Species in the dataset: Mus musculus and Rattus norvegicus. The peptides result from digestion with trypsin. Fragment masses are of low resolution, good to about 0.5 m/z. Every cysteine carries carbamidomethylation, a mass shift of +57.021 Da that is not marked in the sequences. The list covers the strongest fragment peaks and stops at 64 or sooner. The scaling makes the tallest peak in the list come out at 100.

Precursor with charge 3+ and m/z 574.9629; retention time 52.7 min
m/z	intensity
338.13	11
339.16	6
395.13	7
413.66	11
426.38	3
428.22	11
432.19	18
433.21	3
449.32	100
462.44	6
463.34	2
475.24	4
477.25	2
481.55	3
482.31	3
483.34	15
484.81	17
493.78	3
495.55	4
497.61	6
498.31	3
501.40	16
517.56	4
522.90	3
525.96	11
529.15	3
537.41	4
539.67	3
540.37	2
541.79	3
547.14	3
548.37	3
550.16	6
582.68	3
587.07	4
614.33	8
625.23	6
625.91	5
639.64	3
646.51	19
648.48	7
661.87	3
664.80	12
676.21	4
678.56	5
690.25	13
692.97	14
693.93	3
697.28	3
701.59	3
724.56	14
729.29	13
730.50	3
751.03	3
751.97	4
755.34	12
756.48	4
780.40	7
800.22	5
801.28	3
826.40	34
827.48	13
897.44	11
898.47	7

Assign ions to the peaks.
428.22,y4
614.33,y5
729.29,y6
897.44,y8
449.32,y8++
484.81,y9++
646.51,y12++
432.19,b3
755.34,b6
826.40,b7
413.66,b7++
433.21,b3 13C
756.48,b6 13C
827.48,b7 13C
898.47,y8 13C

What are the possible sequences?
#1 RFQPPEAPAS[+27.9949]WPGVR: highly likely, 90%

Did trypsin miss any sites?
1, located after R1.